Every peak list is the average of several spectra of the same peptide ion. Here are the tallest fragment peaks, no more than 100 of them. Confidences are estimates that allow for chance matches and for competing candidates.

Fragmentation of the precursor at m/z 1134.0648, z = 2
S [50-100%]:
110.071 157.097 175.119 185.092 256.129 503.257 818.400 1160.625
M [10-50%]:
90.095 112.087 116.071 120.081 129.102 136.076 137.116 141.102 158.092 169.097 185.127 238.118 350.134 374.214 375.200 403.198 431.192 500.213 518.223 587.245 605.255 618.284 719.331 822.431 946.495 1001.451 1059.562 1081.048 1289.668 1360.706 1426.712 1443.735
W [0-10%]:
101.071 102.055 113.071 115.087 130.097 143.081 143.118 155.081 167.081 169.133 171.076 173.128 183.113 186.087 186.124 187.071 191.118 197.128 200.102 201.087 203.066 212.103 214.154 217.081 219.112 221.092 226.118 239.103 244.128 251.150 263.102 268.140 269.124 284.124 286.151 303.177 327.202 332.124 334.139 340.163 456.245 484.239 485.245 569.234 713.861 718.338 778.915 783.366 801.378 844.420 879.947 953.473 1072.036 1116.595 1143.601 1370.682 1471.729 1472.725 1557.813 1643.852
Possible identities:
  SPAFDSIM(+15.99)A(+42.05)ETLKVTDEAQR (99%)
Intensity explained: 65%; Cleavages seen: 16 of 19; Protein's organism: Escherichia coli
Peaks accounted for: y4 (503.257), b3 (256.129), y1 (175.119), y10 (1160.625), b2 (185.092), a2 (157.097), y7 (818.400), y6 (719.331), y3 (374.214), int(PAFD) (431.192), y8 (946.495), int(PA) (169.097), b3-H2O (238.118), b5 (518.223), F immonium (120.081), int(PA-CO) (141.102), b4 (403.198), y5 (618.284), y11 (1289.668), a4 (375.200), b6-H2O (587.245), b5-H2O (500.213), y1-NH3 (158.092), b6 (605.255), int(FDS) (350.134), R-NH3 immonium (112.087), Q immonium (101.071), y4-H2O (485.245), int(AF-CO) (191.118), y2-NH3 (286.151), y2 (303.177), int(FD) (263.102), int(EA) (201.087), int(AFD) (334.139), int(AQ) (200.102), y7-NH3 (801.378), int(AF) (219.112), y10-NH3 (1143.601), int(FDS-H2O) (332.124), b2-H2O (167.081), b7 (718.338), int(TD) (217.081), int(DS) (203.066), E immonium (102.055)

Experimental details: The sample analysed here came from Escherichia coli. The data were collected using HCD fragmentation.